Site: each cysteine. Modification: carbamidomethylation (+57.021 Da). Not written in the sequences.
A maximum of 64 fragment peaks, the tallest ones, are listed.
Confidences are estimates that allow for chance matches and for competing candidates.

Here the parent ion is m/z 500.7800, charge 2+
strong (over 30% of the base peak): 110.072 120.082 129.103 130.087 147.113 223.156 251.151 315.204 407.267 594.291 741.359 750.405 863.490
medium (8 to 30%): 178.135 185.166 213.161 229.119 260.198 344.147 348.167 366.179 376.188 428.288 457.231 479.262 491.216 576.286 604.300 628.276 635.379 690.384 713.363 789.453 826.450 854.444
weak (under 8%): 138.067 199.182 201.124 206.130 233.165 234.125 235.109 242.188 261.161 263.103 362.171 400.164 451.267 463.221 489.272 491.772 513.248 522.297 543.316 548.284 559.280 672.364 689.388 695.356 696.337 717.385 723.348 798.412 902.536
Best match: HLDLDFLK (prob. 99%)
Modified residues: none; Theoretical neutral mass: 999.5389 Da; Mass error: +6.5 ppm; Explained intensity: 80%; Neutral mass: 999.545 Da; Residues whose order the peaks leave open: none
Explained peaks:
y1 +K: 147.11
y2 +L: 260.20
y3 +F: 407.27
y4 +D: 522.30
y5 +L: 635.38
y6 +D: 750.41
y7 +L: 863.49
b2 +HL: 251.15
b3 +D: 366.18
b4 +L: 479.26
b5 +D: 594.29
b6 +F: 741.36
b7 +L: 854.44
y1-H2O: 129.10
y1-NH3: 130.09
y2-H2O: 242.19
b3-H2O: 348.17
b6-H2O: 723.35
a2: 223.16
a4: 451.27
a6: 713.36
a7: 826.45
prec-H2O(2+): 491.77
LD-CO internal: 201.12
LD internal: 229.12
FL-CO internal: 233.17
DF-CO internal: 235.11
FL internal: 261.16
DF internal: 263.10
DLD internal: 344.15
LDF internal: 376.19
LDLD internal: 457.23
LDFL internal: 489.27
DLDF internal: 491.22
imm. H: 110.07
imm. F: 120.08

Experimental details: Species of origin: Homo sapiens. Fragmentation mode: HCD.